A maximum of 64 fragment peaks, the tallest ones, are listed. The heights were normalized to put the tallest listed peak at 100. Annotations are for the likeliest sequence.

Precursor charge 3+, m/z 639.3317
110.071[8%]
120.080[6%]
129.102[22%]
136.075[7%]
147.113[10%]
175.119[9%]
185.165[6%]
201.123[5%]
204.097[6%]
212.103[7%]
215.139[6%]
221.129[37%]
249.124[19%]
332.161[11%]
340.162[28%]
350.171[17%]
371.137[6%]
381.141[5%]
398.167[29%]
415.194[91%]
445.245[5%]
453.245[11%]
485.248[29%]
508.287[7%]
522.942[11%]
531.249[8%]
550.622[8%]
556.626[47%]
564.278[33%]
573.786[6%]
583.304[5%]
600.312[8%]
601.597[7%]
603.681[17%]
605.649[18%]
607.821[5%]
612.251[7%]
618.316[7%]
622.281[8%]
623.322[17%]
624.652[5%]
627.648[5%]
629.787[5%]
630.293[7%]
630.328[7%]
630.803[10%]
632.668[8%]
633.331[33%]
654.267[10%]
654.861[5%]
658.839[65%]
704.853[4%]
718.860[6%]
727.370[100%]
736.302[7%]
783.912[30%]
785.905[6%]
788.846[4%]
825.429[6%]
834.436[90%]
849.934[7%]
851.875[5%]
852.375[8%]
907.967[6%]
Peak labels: 110.071 immonium H; 120.080 immonium F; 136.075 immonium Y; 175.119 y1; 215.139 int. TI; 221.129 a2; 249.124 b2; 332.161 b3-H2O; 350.171 b3; 445.245 b4-H2O; 508.287 y4; 522.942 y13^3; 556.626 y14^3; 573.786 y9^2; 600.312 b5; 605.649 y15^3; 623.322 y10^2; 633.331 p-H2O^3; 658.839 y11^2; 704.853 b12^2; 718.860 y12-NH3^2; 727.370 y12^2; 783.912 y13^2; 825.429 y14-H2O^2; 834.436 y14^2; 907.967 y15^2
Best hit: TFTIHAVSREHEGLYR (firm)
PTMs: none
Error: +1.7 ppm
Share of listed intensity explained: 56%
Cleavages seen: 9 of 15
Measured neutral mass: 1914.973 Da
Residues the ladder does not order: S8-E12, G13-Y15

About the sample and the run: The sample: run type: standard. Fragmented by HCD. Origin: chemical peptide synthesis.